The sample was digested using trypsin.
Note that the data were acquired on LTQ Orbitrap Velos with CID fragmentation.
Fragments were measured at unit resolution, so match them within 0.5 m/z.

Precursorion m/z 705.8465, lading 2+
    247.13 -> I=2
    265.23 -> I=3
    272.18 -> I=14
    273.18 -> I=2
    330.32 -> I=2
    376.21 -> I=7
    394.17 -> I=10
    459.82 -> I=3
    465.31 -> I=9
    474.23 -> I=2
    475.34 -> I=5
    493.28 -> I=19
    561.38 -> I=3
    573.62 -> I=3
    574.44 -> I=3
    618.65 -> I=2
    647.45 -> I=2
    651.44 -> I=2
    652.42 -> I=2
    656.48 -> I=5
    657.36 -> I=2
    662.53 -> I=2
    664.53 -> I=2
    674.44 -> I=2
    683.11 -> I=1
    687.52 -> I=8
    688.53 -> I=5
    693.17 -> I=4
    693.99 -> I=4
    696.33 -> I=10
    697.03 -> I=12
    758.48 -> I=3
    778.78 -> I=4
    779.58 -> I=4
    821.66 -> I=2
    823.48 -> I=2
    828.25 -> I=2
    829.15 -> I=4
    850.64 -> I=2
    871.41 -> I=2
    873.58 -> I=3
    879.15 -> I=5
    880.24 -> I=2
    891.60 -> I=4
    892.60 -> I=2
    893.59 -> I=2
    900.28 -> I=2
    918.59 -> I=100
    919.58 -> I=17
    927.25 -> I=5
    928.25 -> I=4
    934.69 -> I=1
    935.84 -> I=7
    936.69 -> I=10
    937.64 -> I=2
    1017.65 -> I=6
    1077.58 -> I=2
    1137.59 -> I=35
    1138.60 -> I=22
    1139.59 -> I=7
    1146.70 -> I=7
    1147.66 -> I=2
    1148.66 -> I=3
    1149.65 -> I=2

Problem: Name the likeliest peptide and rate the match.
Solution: {"YTEVPFINAGDGK": 0.99}

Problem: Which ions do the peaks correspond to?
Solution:
m/z 561.38: y6+
m/z 674.44: y7+
m/z 918.59: y9+
m/z 459.82: y9++
m/z 1146.70: y11+
m/z 265.23: b2+
m/z 394.17: b3+
m/z 493.28: b4+
m/z 850.64: b7+
m/z 272.18: y6-H2O++
m/z 656.48: y7-H2O+
m/z 247.13: b2-H2O+
m/z 475.34: b4-H2O+
m/z 465.31: a4+
m/z 697.03: parent-H2O++
m/z 919.58: y9+ isotope
m/z 1147.66: y11+ isotope

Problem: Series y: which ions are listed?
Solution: y6, y7, y9 and y11.

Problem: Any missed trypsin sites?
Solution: Count: 0.

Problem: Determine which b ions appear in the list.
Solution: b2, b3, b4 and b7.